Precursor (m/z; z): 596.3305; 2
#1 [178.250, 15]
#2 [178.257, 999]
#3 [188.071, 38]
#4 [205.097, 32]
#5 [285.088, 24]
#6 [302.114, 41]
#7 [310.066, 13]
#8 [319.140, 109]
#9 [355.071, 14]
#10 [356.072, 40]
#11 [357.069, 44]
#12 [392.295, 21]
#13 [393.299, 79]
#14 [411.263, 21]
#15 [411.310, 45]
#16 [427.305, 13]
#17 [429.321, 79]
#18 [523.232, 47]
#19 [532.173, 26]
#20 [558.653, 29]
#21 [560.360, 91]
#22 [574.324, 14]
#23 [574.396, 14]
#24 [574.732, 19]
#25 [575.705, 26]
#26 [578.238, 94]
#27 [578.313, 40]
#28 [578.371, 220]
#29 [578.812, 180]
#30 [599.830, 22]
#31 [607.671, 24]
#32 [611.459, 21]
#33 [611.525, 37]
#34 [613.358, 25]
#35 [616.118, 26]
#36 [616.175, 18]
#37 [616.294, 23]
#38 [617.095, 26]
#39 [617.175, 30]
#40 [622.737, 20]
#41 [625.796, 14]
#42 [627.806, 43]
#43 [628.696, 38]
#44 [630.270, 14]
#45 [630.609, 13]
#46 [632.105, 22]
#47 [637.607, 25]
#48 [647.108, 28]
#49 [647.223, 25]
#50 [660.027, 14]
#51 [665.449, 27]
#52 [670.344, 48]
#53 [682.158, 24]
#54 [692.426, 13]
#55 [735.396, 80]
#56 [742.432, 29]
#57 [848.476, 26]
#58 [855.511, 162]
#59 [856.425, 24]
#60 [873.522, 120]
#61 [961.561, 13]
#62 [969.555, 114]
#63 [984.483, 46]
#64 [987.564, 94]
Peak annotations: 205.097 y1 +W, 319.140 y2 +N, 735.396 y5 +RFL, 848.476 y6 +L, 961.561 y7 +L, 873.522 b7, 987.564 b8 +N, 302.114 y2-NH3, 742.432 b6-H2O, 855.511 b7-H2O, 969.555 b8-H2O
First choice: ETLLRFLNW - firm
Modifications: none
Calculated mass: 1190.6448 Da
Explained intensity: 22%
Cleavages seen: 5 of 8
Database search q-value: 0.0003
Protein's organism: Homo sapiens
Neutral mass: 1190.646 Da
Stretches of unproven order: E1-T2, R5-L7

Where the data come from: The sample comes from Homo sapiens. Experimental condition: material: brain tumor tissue; clinical group: medulloblastoma; extract: HLA class I immunoprecipitation (W6/32). These are peptides measured without any protease digest. Instrument = Orbitrap Fusion Lumos; fragmentation = CID.